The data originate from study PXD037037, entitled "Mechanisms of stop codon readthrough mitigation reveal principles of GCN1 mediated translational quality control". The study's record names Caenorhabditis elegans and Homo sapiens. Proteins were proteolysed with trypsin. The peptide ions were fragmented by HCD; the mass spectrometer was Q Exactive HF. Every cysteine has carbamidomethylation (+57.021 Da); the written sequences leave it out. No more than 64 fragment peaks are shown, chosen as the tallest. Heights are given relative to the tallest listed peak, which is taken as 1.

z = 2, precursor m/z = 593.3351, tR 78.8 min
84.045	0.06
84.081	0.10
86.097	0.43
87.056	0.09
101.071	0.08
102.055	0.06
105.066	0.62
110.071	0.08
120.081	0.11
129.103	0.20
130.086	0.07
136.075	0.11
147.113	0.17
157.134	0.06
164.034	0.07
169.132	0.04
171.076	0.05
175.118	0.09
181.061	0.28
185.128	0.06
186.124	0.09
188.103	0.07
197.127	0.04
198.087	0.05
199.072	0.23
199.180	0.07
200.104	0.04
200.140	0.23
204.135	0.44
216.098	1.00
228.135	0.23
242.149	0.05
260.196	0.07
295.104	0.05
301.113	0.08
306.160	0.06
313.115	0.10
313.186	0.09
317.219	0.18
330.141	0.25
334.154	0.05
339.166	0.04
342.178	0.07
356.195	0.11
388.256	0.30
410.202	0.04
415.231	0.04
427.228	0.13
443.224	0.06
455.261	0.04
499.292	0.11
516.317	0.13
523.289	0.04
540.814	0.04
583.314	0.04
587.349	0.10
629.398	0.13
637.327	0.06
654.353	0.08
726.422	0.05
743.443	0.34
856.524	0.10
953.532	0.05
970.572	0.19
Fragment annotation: 147.113 (y(1)); 204.135 (y(2)); 317.219 (y(3)); 388.256 (y(4)); 516.317 (y(5)); 629.398 (y(6)); 743.443 (y(7)); 856.524 (y(8)); 970.572 (y(9)); 216.098 (b(2)); 330.141 (b(3)); 443.224 (b(4)); 129.103 (y(1)-H2O); 130.086 (y(1)-NH3); 186.124 (y(2)-H2O); 499.292 (y(5)-NH3); 726.422 (y(7)-NH3); 198.087 (b(2)-H2O); 199.072 (b(2)-NH3); 313.115 (b(3)-NH3); 188.103 (a(2)); 415.231 (a(4)); 157.134 (AL-CO internal); 185.128 (AL internal); 200.104 (QA internal); 200.140 (NI-CO internal); 228.135 (NI internal); 242.149 (LQ internal); 313.186 (LQA internal); 342.178 (NIN internal); 356.195 (QNI internal); 427.228 (NLQA internal); 455.261 (NINL internal); 84.045 (Imm-Q-NH3); 84.081 (Imm-K-NH3); 86.097 (Imm-L/I); 87.056 (Imm-N); 101.071 (Imm-Q)
Possible peptides:
1. SQNINLQALGK [firm, 99%]
Formula: C50H88N16O17
Theoretical neutral mass: 1184.6513 Da
Explained intensity: 72%
Backbone bonds with an ion: 9 of 10
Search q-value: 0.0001
Measured neutral mass: 1184.656 Da
Order taken from the database: S1-Q2